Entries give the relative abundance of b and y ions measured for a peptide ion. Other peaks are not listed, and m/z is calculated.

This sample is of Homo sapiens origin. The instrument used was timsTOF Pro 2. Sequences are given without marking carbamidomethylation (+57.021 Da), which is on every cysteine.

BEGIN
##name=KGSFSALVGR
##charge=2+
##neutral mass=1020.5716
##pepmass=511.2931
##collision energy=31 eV
mass         Intensity    label
======================================
331.209      25.51        y3
420.224      21.94        b4
444.293      23.47        y4
507.256      34.18        b5
515.330      41.33        y5
578.293      14.28        b6
602.362      65.82        y6
691.377      10.21        b7
749.430      15.31        y7
836.462      54.10        y8
893.484      100.00       y9
END

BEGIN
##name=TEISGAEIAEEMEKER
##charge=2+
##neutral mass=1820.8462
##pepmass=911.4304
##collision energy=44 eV
mass         Intensity    label
======================================
231.098      72.66        b2
304.162      21.70        y2
344.182      39.62        b3
431.214      25.46        b4
432.257      44.34        y3
559.272      44.34        b6
561.299      52.83        y4
688.315      24.52        b7
692.340      35.84        y5
801.399      24.52        b8
821.382      18.87        y6
872.436      51.90        b9
950.425      44.34        y7
1021.462     100.00       y8
1134.546     10.38        y9
1261.562     9.44         b12
1263.589     67.92        y10
1334.626     9.44         y11
1391.647     38.67        y12
1478.679     21.70        y13
1591.763     25.46        y14
END

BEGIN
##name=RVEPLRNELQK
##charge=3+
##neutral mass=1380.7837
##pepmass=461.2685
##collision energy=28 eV
mass         Intensity    label
======================================
256.177      7.79         b2
259.153      1.87         y4^2
298.182      7.79         b5^2
376.232      12.93        b6^2
385.219      31.01        b3
388.255      3.43         y3
433.254      20.56        b7^2
482.272      11.21        b4
497.775      100.00       b8^2
499.293      7.17         y8^2
554.317      40.33        b9^2
563.814      8.72         y9^2
595.356      9.50         b5
613.349      28.34        y10^2
618.346      19.63        b10^2
631.341      3.89         y5
751.457      1.56         b6
865.500      1.56         b7
994.543      3.74         b8
997.579      5.61         y8
1235.686     1.71         b10
END

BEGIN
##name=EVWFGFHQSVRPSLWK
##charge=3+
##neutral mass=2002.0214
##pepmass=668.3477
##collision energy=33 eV
mass         Intensity    label
======================================
333.192      45.70        y2
415.198      47.61        b3
443.269      60.01        y7^2
446.276      26.66        y3
550.814      48.56        y9^2
619.287      20.95        b5
619.344      80.96        y10^2
630.361      47.61        y5
692.878      34.28        y11^2
721.389      100.00       y12^2
735.867      23.80        b12^2
766.356      20.95        b6
794.923      52.39        y13^2
835.926      9.52         b14^2
885.531      22.85        y7
887.962      45.70        y14^2
937.497      70.46        y15^2
972.562      28.56        y8
1031.473     42.85        b8
1100.621     38.09        y9
1237.680     11.43        y10
1441.770     59.03        y12
1588.838     10.47        y13
END

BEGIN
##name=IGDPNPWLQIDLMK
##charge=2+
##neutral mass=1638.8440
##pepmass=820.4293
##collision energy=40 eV
mass         Intensity    label
======================================
278.153      35.38        y2
286.140      47.61        b3
383.193      23.80        b4
391.237      65.28        y3
497.235      78.22        b5
506.264      37.43        y4
594.288      16.32        b6
619.348      16.32        y5
747.407      59.86        y6
780.367      35.38        b7
860.491      45.58        y7
893.452      17.00        b8
1046.570     42.85        y8
1143.623     100.00       y9
1257.666     15.65        y10
1354.719     8.16         y11
1362.705     8.84         b12
1526.767     7.48         y13
END

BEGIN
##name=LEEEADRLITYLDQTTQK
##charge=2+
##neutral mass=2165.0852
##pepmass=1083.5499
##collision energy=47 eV
mass         Intensity    label
======================================
605.325      60.01        y5
720.352      20.00        y6
843.384      36.35        b7
1069.552     18.18        b9
1170.600     18.18        b10
1333.663     70.90        b11
1446.747     100.00       b12
1561.774     20.00        b13
1689.833     39.99        b14
END